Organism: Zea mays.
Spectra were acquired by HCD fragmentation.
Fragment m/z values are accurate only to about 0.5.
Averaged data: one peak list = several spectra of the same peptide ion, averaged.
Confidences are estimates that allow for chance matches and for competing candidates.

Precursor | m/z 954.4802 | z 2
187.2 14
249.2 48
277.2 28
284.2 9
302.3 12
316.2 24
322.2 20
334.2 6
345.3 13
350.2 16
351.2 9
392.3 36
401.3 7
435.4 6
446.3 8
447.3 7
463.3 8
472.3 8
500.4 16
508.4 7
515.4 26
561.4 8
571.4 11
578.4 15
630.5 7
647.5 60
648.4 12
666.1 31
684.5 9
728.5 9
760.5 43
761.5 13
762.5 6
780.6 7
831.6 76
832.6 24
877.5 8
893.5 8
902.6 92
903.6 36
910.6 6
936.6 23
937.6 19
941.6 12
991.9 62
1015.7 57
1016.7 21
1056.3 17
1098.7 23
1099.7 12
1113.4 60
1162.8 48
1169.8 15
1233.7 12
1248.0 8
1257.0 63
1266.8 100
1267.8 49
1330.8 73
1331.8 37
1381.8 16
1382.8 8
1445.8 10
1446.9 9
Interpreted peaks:
249.2 a2
277.2 b2
345.3 y3
392.3 b3
435.4 a4
446.3 y4
463.3 b4
508.4 y10 2+
561.4 b5-NH3
578.4 b5
630.5 y6-NH3
647.5 y6
648.4 y6 iso1
666.1 y13 2+
728.5 b7-H2O
760.5 y7
761.5 y7 iso1
831.6 y8
832.6 y8 iso1
893.5 b8
902.6 y9
903.6 y9 iso1
1015.7 y10
1016.7 y10 iso1
1162.8 y11
1233.7 y12
1330.8 y13
1331.8 y13 iso1
1445.8 y14
1446.9 y14 iso1
Likeliest peptide: LYDADPAM(+15.99)LAALSNTGIR
Probability: 99%
Molecular formula: C82H134N22O28S | Theoretical neutral mass: 1906.9459 Da | Intensity explained: 55% | Bond coverage: 13 of 17